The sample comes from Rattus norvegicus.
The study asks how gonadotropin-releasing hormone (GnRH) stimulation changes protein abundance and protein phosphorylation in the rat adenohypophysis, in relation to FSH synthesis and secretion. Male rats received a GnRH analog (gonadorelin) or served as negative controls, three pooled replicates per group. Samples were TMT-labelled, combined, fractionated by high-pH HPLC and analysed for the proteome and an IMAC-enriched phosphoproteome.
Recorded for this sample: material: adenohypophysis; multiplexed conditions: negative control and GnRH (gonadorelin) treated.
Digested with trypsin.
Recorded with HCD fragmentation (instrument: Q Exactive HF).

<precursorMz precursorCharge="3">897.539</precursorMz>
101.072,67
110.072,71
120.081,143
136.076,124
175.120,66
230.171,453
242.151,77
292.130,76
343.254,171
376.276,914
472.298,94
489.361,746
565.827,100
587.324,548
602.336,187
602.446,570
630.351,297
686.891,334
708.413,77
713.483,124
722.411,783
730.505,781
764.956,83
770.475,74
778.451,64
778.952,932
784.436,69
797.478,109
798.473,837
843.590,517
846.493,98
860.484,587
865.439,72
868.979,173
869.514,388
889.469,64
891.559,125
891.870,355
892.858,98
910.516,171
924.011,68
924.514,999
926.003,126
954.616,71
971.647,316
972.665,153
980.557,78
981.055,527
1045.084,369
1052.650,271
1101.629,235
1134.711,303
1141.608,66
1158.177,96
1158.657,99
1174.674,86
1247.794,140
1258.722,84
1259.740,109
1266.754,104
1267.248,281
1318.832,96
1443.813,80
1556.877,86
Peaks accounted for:
b12^2: 924.514
b10^2: 778.952
y1: 376.276
b9^2: 722.411
y4: 730.505
y2: 489.361
b11^2: 860.484
y3: 602.446
b3: 587.324
b13^2: 981.055
y5: 843.590
intact tag: 230.171
b14^2: 1045.084
parent-NH3^3: 891.870
b8^2: 686.891
y6: 971.647
y7: 1134.711
b7^2: 630.351
y14^2: 1052.650
b15^2: 1101.629
b1: 343.254
y8: 1247.794
Imm-Y: 136.076
y4-NH3: 713.483
b6^2: 565.827
b16^2: 1158.177
y9: 1318.832
b2: 472.298
y16^2: 1174.674
b9: 1443.813
QI internal: 242.151
YQ internal: 292.130
y6-NH3: 954.616
Imm-Q: 101.072
Peptide call: [TMT6plex]-LEN[Deamidated]GK[TMT6plex]EELALYQIQLLK[TMT6plex]
How sure: 0.99
Molecular formula: C115[13C]12H211N24[15N]3O35
Calculated monoisotopic mass: 2689.5875 Da
Cleavages seen: 14 of 16
Order taken from the database: G4-E6